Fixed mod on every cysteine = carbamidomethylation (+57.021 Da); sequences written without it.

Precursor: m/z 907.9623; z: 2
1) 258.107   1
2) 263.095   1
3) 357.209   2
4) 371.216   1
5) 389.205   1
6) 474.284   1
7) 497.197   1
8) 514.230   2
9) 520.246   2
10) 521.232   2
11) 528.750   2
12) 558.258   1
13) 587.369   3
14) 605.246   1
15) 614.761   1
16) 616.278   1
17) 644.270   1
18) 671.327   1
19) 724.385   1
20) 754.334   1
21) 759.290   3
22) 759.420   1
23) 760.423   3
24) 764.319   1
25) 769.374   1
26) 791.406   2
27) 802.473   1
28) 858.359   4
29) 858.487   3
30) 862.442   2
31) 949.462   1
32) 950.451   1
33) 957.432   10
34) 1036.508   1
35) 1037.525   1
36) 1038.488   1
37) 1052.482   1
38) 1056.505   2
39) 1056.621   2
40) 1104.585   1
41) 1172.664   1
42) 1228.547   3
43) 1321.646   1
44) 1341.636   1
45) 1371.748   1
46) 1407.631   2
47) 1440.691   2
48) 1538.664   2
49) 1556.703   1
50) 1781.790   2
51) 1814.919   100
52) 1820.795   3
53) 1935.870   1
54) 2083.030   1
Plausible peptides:
1) M[+15.9949]S[-18.0106]INAEDVVVGDLVEVK | 0.60
2) M[+15.9949]SINAE[-18.0106]DVVVGDLVEVK | 0.15
3) M[+15.9949]SINAED[-18.0106]VVVGDLVEVK | 0.10
The site of the modification is ambiguous.
Peak assignments under the best match: y3-H2O at 357.209, y4 at 474.284, y5 at 587.369, b6 at 644.270, b7 at 759.290, y7 at 759.420, y15-NH3²⁺ at 791.406, b8 at 858.359, y8 at 858.487, b9 at 957.432, b10-H2O at 1038.488, b10 at 1056.505, y10 at 1056.621, b12 at 1228.547, b13 at 1341.636, y13 at 1371.748, b14 at 1440.691, p at 1814.919

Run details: Taxonomy: Mus musculus. Sample conditions: material: sperm from caudal epididymis; time: 8 weeks old; multiplexed genotypes: Tmem232 knockout and wild type. enzyme=trypsin. MS/MS acquired on timsTOF Pro. Fragments with a clear isotope pattern were recalculated as singly charged ions.